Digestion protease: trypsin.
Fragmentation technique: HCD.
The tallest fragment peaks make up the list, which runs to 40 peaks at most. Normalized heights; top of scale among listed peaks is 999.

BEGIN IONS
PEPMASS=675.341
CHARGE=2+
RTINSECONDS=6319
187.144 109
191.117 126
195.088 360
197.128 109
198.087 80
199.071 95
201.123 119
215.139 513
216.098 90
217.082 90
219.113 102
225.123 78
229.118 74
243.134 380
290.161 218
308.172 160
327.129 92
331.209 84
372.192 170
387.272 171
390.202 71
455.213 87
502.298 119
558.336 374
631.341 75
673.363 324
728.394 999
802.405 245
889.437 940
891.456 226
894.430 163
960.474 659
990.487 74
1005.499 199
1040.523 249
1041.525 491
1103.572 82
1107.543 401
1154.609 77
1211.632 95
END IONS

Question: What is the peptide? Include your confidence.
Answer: ELFASEDGGIGVR, very high, 99%

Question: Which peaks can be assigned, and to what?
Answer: y3 at 331.209 | y6 at 558.336 | y7 at 673.363 | y8 at 802.405 | y9 at 889.437 | y10 at 960.474 | y11 at 1107.543 | b2 at 243.134 | b3 at 390.202 | b2-H2O at 225.123 | b3-H2O at 372.192 | a2 at 215.139 | int FA-CO at 191.117 | int SE-H2O at 199.071 | int SE at 217.082 | int FA at 219.113

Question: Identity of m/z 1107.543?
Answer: That's y11 at m/z 1107.543, in other words the last 11 residues (FASEDGGIGVR), charge 1+.

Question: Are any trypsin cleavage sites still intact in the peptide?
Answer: No missed sites.

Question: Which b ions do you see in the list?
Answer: b2 and b3.

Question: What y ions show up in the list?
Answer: y3, y6, y7, y8, y9, y10 and y11.